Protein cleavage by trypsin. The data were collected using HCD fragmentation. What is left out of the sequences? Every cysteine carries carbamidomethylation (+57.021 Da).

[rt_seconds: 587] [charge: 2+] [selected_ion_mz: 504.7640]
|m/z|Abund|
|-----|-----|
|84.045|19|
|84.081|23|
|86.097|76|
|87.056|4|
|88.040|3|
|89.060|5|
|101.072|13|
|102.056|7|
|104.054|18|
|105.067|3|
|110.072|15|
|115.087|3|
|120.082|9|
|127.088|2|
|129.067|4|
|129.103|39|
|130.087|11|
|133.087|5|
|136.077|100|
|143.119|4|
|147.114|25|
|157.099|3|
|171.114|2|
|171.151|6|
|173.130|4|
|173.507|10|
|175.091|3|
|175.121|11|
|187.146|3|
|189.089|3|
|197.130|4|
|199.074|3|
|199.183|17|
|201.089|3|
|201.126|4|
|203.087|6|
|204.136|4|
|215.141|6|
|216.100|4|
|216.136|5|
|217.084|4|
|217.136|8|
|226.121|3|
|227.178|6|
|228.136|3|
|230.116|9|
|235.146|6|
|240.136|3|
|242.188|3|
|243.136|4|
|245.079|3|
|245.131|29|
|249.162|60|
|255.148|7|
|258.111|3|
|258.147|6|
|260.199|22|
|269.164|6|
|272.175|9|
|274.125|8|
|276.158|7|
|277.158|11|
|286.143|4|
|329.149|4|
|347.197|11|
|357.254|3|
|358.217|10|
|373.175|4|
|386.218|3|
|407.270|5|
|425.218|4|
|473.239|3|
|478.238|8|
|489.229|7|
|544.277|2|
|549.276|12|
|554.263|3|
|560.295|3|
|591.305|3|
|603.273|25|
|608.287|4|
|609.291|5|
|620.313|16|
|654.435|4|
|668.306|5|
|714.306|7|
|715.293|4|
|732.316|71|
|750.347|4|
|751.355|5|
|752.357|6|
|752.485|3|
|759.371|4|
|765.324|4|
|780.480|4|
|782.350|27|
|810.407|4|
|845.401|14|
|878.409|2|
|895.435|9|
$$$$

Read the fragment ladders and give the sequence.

In neutral form, the 2+ precursor at m/z 504.7640 has a mass of 1007.513 Da.

y series read C-terminus first; origin at water plus a proton (19.018):
y1 175.121: +156.103 = R
y3 425.218: +250.097 = a gap that could be S + Y
y4 554.263: +129.045 = E
y5 668.306: +114.043 = N
y6 782.350: +114.044 = N
y7 895.435: +113.085 = L/I
Taking the last y ion from MH+ leaves 113.09 = L/I

So far the sequence reads LLNNE[gap 250.097]R, with masses in place of the unread parts. L = Leu or Ile.

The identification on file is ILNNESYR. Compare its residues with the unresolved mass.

250.097 Da is SY, whose residues add up to 250.095.
Peptide mass: 1007.504 Da (calculated).

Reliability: 99%
What each peak is:
immonium Y 136.077
immonium L/I 86.097
y6 782.350
immonium E-H2O 84.045
a2 199.183
y1 175.121
y7 895.435
immonium E 102.056
b2 227.178
y5 668.306
y6-NH3 765.324
immonium N 87.056
y3 425.218
y4 554.263
y7-NH3 878.409